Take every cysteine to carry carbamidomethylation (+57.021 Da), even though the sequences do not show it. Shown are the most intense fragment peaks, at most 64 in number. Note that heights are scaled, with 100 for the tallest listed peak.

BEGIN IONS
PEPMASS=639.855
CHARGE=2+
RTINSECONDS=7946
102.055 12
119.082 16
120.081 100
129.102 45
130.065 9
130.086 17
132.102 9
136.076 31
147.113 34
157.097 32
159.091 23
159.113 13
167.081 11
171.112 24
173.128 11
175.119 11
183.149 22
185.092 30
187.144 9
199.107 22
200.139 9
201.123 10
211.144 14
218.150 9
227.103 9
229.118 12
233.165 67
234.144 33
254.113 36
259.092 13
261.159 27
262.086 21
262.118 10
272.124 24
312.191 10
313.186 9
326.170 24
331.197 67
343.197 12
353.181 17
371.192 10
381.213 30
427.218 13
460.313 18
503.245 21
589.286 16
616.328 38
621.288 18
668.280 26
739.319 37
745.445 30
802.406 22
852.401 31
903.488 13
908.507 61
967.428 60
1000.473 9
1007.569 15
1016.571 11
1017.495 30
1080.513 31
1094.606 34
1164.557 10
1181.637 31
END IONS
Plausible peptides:
1. PSSVYGLDLSIK (good, 90%)
Modified residues: none | Formula: C58H95N13O19 | Explained intensity: 32% | Bonds covered: 7 of 11 | Protein: Protein piccolo (PCLO, Q9Y6V0) | Location: 4295-4306 | Taxon: Homo sapiens | Observed mass: 1277.695 Da
Fragment annotation:
y8 908.507
y1-H2O 129.102
b3-H2O 254.113
y1 147.113
y10 1094.606
a2 157.097
immonium Y 136.076
y11 1181.637
b2 185.092
y7 745.445
b3 272.124
y4 460.313
b4-H2O 353.181
y1-NH3 130.086
y9 1007.569
a4 343.197
b2-H2O 167.081
b4 371.192

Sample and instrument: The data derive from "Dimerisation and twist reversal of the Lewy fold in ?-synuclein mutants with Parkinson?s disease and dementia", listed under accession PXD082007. Sampled organism(s): Homo sapiens. Sample details: material: brain; extract: sarkosyl-insoluble fraction; clinical group: Parkinson's disease; method: label-free LC-MS/MS, Q Exactive Plus. The protease used was trypsin. Note that fragmentation was by HCD.